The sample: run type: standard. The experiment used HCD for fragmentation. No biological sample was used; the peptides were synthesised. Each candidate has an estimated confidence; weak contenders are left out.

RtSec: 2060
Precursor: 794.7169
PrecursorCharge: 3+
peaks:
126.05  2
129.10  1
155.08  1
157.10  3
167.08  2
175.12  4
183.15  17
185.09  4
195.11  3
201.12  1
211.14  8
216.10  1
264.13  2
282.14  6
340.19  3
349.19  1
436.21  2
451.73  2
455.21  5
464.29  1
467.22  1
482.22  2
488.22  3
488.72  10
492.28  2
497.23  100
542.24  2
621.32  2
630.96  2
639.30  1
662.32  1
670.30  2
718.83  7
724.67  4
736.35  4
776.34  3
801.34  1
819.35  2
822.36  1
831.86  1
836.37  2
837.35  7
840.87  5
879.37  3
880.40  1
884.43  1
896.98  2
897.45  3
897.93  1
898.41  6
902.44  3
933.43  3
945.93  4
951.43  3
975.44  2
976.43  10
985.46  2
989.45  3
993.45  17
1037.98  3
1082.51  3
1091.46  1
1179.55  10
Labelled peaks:
PG internal: 155.08
PS-CO internal: 157.10
PS-H2O internal: 167.08
y1: 175.12
a2: 183.15
PS internal: 185.09
PP internal: 195.11
b2: 211.14
SQ internal: 216.10
PPS-H2O internal: 264.13
PPS internal: 282.14
PIE internal: 340.19
y3: 349.19
y4: 436.21
PIED internal: 455.21
a5: 464.29
y9-H2O++: 488.22
y9-NH3++: 488.72
b5: 492.28
y9++: 497.23
PIEDS internal: 542.24
PPSPIE internal: 621.32
PSPIED internal: 639.30
y6-NH3: 662.32
y13++: 718.83
y20+++: 724.67
y14++: 776.34
y7-NH3: 822.36
y15-H2O++: 831.86
y15++: 840.87
y8-NH3: 879.37
y17++: 945.93
y9-H2O: 975.44
y9-NH3: 976.43
y18++: 989.45
y9: 993.45
y19++: 1037.98
y10-NH3: 1091.46
Sequences that fit:
* PLPPSPIEDSQLDPGC(cam)SRSSSR (0.99)
Modified residues: carbamidomethylation on C16
Elemental formula: C98H160N30O37S
Precursor error: +0.3 ppm
Bond coverage: 11 of 21
Measured neutral mass: 2381.129 Da